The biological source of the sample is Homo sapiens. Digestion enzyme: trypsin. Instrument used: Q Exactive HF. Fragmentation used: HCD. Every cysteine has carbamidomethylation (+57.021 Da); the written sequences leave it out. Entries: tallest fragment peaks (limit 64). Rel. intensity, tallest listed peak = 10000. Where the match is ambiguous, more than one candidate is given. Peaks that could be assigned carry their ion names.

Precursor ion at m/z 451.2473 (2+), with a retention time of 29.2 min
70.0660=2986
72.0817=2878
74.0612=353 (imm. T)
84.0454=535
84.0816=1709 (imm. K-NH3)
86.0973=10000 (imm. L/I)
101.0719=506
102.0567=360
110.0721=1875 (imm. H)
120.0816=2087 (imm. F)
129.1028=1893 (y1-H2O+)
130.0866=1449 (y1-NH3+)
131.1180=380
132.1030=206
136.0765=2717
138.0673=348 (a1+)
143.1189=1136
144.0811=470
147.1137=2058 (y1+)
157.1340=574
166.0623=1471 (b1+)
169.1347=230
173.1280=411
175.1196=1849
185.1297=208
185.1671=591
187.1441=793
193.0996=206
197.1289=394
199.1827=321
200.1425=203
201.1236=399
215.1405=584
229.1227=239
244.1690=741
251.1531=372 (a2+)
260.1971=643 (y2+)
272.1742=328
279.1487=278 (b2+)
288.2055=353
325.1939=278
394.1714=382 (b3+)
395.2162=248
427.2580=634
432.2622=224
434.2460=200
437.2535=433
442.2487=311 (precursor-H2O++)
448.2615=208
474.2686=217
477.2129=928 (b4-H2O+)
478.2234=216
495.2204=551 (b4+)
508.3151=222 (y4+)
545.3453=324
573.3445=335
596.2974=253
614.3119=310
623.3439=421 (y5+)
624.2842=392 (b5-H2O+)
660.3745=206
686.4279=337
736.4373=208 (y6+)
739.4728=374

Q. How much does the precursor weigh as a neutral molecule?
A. 900.480 Da, obtained as 2 × (m/z − 1.00728).

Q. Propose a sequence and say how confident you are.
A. [Formyl]-HLDTFLK [strong]

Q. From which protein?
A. Thiopurine S-methyltransferase (TPMT, P51580), residues 52 to 58.

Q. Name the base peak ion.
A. At m/z 86.0973: imm. L/I, corresponding to the immonium ion of leucine or isoleucine.